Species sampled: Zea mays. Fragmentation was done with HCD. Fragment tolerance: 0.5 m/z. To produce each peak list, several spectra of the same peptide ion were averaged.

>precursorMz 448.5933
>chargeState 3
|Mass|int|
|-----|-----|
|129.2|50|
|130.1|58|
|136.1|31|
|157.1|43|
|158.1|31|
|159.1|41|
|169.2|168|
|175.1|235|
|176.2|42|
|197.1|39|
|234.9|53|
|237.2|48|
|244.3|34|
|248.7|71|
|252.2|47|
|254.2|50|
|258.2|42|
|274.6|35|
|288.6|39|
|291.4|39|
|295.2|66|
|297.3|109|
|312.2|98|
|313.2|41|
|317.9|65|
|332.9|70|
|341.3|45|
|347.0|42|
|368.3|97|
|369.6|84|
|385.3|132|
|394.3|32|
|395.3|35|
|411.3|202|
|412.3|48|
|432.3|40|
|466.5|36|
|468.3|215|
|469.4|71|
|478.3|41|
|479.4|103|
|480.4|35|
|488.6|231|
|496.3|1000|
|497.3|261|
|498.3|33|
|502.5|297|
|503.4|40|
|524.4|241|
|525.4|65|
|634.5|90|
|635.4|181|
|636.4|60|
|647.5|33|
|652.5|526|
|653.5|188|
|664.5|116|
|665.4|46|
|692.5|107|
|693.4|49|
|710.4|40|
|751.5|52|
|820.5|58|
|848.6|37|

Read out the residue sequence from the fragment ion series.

Converting the precursor at m/z 448.5933 (3+) to neutral mass gives 1342.758 Da.

y fragments, read from the C-terminus, starting with one water and one proton (19.018):
y1 175.1: +156.1 = R
y2 312.2: +137.1 = H
y3 411.3: +99.1 = V
y4 524.4: +113.1 = L/I
y5 652.5: +128.1 = K/Q
y6 751.5: +99.0 = V
y7 848.6: +97.1 = P
Gap between the last y ion and the whole peptide (MH+): 495.2 = a stretch that the mass alone does not identify

b ladder, read from the N-terminal end, beginning with a proton (1.007):
b2 254.2: +253.2 = a gap that may be P + R (this step gives no order)
b? 368.3: +114.1 = tentatively N, or G + G
b? 496.3: +128.0 = K/Q
b? 692.5: +196.2 = a gap that may be P + V (this step gives no order)
b? 820.5: +128.0 = K/Q

Combined: [gap 253.2][gap 114.1](K/Q)PV(K/Q)LVHR. These steps give only the mass of each gap. L is written for L/I.

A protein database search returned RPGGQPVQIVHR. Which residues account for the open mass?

RP accounts for the 253.2 gap (calc. 253.154).
GG accounts for the 114.1 gap (calc. 114.043).
The peptide's calculated mass is 1342.758 Da.

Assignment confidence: 0.99
Interpreted peaks:
129.2 → a1
175.1 → y1
237.2 → b2-17
254.2 → b2
295.2 → y2-17
297.3 → b6^2
312.2 → y2
368.3 → b4
394.3 → y3-17
411.3 → y3
412.3 → y3 iso1
468.3 → a5
478.3 → b5-18
479.4 → b5-17
480.4 → b5-17 iso1
496.3 → b5
497.3 → b5 iso1
524.4 → y4
525.4 → y4 iso1
634.5 → y5-18
635.4 → y5-17
636.4 → y5-17 iso1
652.5 → y5
653.5 → y5 iso1
692.5 → b7
693.4 → b7 iso1
751.5 → y6
820.5 → b8
848.6 → y7